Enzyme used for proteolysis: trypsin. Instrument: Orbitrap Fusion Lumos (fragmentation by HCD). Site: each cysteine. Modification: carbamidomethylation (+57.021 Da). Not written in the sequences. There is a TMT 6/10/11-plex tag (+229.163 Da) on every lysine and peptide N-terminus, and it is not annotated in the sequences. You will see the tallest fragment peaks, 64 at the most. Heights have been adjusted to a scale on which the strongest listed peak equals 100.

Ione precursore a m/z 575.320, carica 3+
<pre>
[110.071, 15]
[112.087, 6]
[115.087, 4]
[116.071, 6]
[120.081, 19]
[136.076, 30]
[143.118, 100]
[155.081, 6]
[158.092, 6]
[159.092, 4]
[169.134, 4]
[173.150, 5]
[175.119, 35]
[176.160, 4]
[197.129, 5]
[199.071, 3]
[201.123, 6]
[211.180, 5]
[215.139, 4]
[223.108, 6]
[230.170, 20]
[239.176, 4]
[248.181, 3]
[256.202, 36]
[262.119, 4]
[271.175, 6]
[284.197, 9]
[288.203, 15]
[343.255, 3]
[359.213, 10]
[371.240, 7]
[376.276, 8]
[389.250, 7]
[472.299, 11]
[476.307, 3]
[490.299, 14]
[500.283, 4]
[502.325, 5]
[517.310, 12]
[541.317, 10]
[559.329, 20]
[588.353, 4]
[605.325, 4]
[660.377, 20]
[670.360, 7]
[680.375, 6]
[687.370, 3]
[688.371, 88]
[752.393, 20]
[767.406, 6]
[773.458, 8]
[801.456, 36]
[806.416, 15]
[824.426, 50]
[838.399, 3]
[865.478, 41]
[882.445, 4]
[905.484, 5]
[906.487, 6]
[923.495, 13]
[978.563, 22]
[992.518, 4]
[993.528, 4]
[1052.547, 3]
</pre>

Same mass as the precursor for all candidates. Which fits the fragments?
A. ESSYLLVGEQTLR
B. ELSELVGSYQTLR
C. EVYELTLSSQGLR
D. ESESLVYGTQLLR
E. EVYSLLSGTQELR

The peptide is ELSELVGSYQTLR (B). How many b and y ions match? 5 for A, 13 for B, 3 for C, 3 for D and 3 for E.

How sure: high
Peak labels: [(688.371, "b4+"), (824.426, "y7+"), (801.456, "b5+"), (175.119, "y1+"), (136.076, "Y immonium"), (660.377, "a4+"), (559.329, "b3+"), (230.170, "whole tag"), (806.416, "y7-H2O+"), (288.203, "y2+"), (923.495, "y8+"), (517.310, "y4+"), (472.299, "b2+"), (541.317, "b3-H2O+"), (359.213, "b1+"), (773.458, "a5+"), (371.240, "y3-H2O+"), (670.360, "b4-H2O+"), (389.250, "y3+"), (767.406, "y6+"), (201.123, "internal LS"), (680.375, "y5+"), (271.175, "y2-NH3+"), (158.092, "y1-NH3+"), (112.087, "R-NH3 immonium"), (197.129, "internal TL-H2O"), (905.484, "y8-H2O+"), (215.139, "internal TL"), (500.283, "y4-NH3+")]